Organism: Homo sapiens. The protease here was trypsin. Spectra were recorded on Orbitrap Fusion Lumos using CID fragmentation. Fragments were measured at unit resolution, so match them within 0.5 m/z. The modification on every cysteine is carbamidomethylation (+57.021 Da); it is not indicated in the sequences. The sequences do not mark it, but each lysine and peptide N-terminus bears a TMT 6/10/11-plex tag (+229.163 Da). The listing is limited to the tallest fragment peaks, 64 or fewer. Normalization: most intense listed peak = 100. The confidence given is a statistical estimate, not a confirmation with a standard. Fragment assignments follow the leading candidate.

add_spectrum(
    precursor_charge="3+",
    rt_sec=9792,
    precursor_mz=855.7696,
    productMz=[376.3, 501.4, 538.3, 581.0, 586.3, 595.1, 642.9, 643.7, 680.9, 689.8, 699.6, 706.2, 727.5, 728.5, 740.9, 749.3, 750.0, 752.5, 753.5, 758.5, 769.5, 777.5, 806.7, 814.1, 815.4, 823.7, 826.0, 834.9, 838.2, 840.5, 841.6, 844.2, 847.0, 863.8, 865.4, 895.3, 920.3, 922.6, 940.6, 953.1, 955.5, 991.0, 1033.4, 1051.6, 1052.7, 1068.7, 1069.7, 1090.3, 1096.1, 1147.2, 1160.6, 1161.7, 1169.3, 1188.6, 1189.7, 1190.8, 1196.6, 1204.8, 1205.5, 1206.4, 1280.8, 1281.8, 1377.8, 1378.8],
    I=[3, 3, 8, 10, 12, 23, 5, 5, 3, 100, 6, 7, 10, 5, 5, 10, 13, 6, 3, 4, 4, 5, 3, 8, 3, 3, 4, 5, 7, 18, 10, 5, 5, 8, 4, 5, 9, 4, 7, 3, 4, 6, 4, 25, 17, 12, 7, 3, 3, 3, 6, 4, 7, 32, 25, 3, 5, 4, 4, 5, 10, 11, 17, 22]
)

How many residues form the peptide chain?
Peptide length = 20 residues.

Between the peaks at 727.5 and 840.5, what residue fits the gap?
Peak-to-peak difference 113.0; matches leucine or isoleucine (L/I), residue mass 113.1.

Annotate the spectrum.
501.4: y4, 727.5: y6 +PE, 840.5: y7 +L, 955.5: y8 +D, 1068.7: y9 +L, 1280.8: y11 +PD, 1377.8: y12 +P, 689.8: y12++, 752.5: b4, 865.4: b5 +L, 922.6: b6 +G, 1051.6: b7 +E, 1188.6: b8 +H, 595.1: b8++, 920.3: b14++, 1160.6: a8, 728.5: y6 iso1, 753.5: b4 iso1, 841.6: y7 iso1, 1052.7: b7 iso1, 1069.7: y9 iso1, 1189.7: b8 iso1

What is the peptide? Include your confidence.
- CFSQLGEHPPDLDLPENLVR [99%]

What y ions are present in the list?
y4, y6, y7, y8, y9, y11 and y12.

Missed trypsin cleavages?
The peptide contains none.

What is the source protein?
Phosphoribosylformylglycinamidine synthase (PFAS, O15067), residues 871 to 890.

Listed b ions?
b4, b5, b6, b7, b8 and b14.